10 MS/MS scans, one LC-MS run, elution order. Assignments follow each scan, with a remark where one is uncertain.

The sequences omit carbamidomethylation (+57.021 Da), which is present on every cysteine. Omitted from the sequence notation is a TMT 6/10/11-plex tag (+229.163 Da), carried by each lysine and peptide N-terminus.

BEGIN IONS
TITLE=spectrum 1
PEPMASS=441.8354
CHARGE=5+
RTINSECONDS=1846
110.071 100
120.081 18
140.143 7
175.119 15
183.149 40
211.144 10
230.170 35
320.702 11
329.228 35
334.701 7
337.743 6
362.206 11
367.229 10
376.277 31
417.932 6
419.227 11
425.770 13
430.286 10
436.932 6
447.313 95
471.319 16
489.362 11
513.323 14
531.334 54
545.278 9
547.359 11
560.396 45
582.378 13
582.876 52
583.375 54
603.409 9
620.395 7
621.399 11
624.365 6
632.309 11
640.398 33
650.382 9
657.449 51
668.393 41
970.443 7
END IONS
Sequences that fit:
- HSASLIFLHGSGHSGQGQR (90%)
Ion assignments:
- immonium H, 110.071
- immonium F, 120.081
- y_1, 175.119
- tag ion, 230.170
- b_1, 367.229
- y_5, 545.278
- y_6, 632.309
- y_10, 970.443
Probable co-eluting peptide: VTTHPLAK, charge 3, m/z 442.28; its peaks: y_1 376.277, b_2 430.286, y_2 447.313, b_3 531.334, y_3 560.396, y_4 657.449, b_4 668.393

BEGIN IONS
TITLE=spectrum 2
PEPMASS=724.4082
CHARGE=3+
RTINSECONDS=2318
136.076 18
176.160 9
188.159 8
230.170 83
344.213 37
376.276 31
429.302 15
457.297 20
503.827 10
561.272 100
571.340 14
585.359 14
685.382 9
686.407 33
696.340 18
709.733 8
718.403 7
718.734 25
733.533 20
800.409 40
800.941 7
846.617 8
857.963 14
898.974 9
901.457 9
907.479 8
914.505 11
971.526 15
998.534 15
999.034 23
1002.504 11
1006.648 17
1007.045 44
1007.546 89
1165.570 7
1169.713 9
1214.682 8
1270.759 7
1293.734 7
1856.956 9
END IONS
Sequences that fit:
- NINNDTTYCIKK (99%)
Ion assignments:
- immonium Y, 136.076
- tag ion, 230.170
- b_1, 344.213
- y_1, 376.276
- a_2, 429.302
- b_2, 457.297
- y_4++, 503.827
- b_3, 571.340
- y_5++, 585.359
- b_4, 685.382
- y_7++, 686.407
- precursor-H2O+++, 718.403
- precursor-NH3+++, 718.734
- y_2, 733.533
- b_5, 800.409
- y_9++, 800.941
- y_3, 846.617
- y_10++, 857.963
- b_6, 901.457
- y_11++, 914.505
- b_7, 1002.504
- y_4, 1006.648
- b_8, 1165.570
- y_5, 1169.713
- y_6, 1270.759

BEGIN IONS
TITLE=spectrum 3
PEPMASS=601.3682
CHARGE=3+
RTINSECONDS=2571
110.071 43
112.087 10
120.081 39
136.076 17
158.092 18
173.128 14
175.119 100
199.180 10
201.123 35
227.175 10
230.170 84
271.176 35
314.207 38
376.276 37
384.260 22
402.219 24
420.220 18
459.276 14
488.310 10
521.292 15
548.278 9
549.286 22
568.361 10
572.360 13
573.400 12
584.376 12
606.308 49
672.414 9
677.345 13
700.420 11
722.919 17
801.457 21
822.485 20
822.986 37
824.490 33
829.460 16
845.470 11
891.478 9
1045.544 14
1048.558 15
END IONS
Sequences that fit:
- GATIQELNTIRK (90%)
Ion assignments:
- immonium R-NH3, 112.087
- tag ion, 230.170
- y_1, 376.276
- b_3, 459.276
- b_4, 572.360
- y_9++, 672.414
- b_5, 700.420
- b_6, 829.460

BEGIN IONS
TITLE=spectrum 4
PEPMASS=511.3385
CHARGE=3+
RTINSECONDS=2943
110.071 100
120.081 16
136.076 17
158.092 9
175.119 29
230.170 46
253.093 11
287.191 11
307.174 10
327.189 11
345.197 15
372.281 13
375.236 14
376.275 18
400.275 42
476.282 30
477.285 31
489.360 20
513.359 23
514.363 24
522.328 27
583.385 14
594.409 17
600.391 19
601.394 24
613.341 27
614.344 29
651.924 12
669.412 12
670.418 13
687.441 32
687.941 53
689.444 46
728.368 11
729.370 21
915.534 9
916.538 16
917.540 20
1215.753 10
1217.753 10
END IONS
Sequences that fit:
- DLIKDLK (90%)
Ion assignments:
- tag ion, 230.170
- b_1, 345.197
- y_1, 376.275
- y_2, 489.360
- b_5++, 522.328
- y_6++, 594.409
Probable co-eluting peptide: GLLSSLDHTSIR, charge 3, m/z 509.96; its peaks: y_1 175.119, y_3 375.236, b_2 400.275, y_4 476.282, b_3 513.359, b_4 600.391, y_5 613.341, y_6 728.368, b_7 915.534

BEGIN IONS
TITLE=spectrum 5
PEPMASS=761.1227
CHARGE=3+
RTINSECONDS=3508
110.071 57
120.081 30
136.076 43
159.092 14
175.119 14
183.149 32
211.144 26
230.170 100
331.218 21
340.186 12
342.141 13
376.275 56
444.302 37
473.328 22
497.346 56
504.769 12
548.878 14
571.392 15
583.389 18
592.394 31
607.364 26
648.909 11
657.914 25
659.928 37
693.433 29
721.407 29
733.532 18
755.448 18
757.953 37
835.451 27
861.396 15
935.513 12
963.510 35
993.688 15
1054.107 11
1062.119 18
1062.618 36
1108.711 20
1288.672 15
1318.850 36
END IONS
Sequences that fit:
- TLYNNQPIDFLKK (99%)
Ion assignments:
- immonium F, 120.081
- immonium Y, 136.076
- internal PI-CO, 183.149
- internal PI, 211.144
- tag ion, 230.170
- b_1, 331.218
- y_1, 376.275
- b_2, 444.302
- y_4++, 497.346
- b_3, 607.364
- y_7++, 659.928
- b_4, 721.407
- y_2, 733.532
- precursor-NH3+++, 755.448
- b_5, 835.451
- a_6, 935.513
- b_6, 963.510
- y_4, 993.688
- y_5, 1108.711
- b_9, 1288.672
- y_7, 1318.850

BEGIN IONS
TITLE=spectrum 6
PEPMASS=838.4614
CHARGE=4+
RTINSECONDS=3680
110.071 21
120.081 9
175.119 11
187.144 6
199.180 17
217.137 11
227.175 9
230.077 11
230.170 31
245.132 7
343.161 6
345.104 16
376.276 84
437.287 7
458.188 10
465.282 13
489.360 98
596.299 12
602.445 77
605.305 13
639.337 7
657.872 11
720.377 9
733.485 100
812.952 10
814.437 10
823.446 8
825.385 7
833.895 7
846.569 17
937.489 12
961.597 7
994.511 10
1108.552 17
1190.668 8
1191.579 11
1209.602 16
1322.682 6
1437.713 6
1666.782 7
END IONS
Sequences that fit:
- VEFDTFGELKVPTDKYYGAQTVR (60%)
Ion assignments:
- immonium F, 120.081
- y_1, 175.119
- tag ion, 230.170
- y_9++, 657.872
- b_4, 720.377
- b_10++, 812.952
- y_12++, 814.437

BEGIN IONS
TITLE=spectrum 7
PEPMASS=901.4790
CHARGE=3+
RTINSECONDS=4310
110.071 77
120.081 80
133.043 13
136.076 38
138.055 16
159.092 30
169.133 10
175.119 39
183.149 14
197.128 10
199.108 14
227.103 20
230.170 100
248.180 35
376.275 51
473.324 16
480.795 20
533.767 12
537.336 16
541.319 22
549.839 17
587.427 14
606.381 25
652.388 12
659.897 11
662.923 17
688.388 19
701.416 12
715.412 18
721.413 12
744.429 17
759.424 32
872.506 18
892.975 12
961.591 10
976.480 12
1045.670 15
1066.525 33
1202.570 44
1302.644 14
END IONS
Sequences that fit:
- RFVGLGTLPMQAPELAVEEMER (90%)
Ion assignments:
- immonium F, 120.081
- y_1, 175.119
- tag ion, 230.170
- b_7++, 480.795
- b_8++, 537.336
- b_11++, 715.412
- y_8, 976.480
- y_10, 1202.570

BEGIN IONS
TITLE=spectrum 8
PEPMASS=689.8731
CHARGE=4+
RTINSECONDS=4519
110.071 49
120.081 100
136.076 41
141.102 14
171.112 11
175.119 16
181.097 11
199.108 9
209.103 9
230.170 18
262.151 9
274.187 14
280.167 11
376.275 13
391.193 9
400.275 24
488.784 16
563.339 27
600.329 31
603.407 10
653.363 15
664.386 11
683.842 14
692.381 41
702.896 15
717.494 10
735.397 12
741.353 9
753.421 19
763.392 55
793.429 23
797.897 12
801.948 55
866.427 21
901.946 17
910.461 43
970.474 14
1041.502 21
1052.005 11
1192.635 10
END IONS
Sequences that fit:
- NQAGYFMLPTVITDIKDESR (99%)
Ion assignments:
- immonium F, 120.081
- immonium Y, 136.076
- internal PT-CO, 171.112
- y_1, 175.119
- internal PT-H2O, 181.097
- internal PT, 199.108
- tag ion, 230.170
- y_2, 262.151
- y_3, 391.193
- y_6++, 488.784
- b_4, 600.329
- y_9++, 653.363
- y_10++, 702.896
- a_5, 735.397
- y_11++, 753.421
- b_5, 763.392
- y_12-NH3++, 793.429
- y_12++, 801.948
- b_6, 910.461
- b_7, 1041.502
- y_8, 1192.635

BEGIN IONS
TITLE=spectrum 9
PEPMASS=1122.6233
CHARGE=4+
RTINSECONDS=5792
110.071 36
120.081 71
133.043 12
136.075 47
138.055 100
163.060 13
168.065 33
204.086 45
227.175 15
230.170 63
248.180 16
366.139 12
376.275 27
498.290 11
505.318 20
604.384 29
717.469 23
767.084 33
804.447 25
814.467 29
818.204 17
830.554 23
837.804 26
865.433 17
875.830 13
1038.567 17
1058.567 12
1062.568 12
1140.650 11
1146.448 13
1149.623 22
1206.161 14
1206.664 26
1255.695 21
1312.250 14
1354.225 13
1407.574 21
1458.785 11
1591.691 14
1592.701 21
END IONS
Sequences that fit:
- KDIMDFLKNENFDLVLLDSMDLCSLLIVEK (90%)
Ion assignments:
- immonium F, 120.081
- immonium C(cam), 133.043
- tag ion, 230.170
- y_1, 376.275
- y_2, 505.318
- y_3, 604.384
- y_4, 717.469
- b_14+++, 804.447
- y_5, 830.554
- b_13++, 1149.623
- b_14++, 1206.161
- b_14++ isotope, 1206.664
- b_15++, 1255.695
- b_16++, 1312.250

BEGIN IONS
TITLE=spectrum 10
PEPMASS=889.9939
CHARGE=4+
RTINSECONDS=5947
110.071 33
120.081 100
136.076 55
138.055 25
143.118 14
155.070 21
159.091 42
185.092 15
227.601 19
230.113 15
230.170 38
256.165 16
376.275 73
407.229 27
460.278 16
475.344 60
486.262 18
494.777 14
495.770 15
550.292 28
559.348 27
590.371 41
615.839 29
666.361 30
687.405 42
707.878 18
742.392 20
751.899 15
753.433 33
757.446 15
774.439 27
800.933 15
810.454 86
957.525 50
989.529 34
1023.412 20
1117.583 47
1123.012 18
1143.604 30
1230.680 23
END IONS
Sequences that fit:
- MVVGASGGTQITTSVALAIINSLWFGYDVK (90%)
Ion assignments:
- immonium F, 120.081
- immonium Y, 136.076
- immonium W, 159.091
- internal TQ, 230.113
- tag ion, 230.170
- internal VVG, 256.165
- y_1, 376.275
- b_2, 460.278
- y_2, 475.344
- b_3, 559.348
- y_3, 590.371
- b_5, 687.405
- y_4, 753.433
- b_6, 774.439
- y_5, 810.454
- y_6, 957.525
- b_9, 989.529
- b_10, 1117.583
- y_7, 1143.604
- b_11, 1230.680

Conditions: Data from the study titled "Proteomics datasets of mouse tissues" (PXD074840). The sample under study is from Mus musculus. The sample: strain: C57BL/6N; sex: male and female mixed in TMT set. The proteins had been digested by trypsin. Acquisition: HCD on Orbitrap Exploris 240.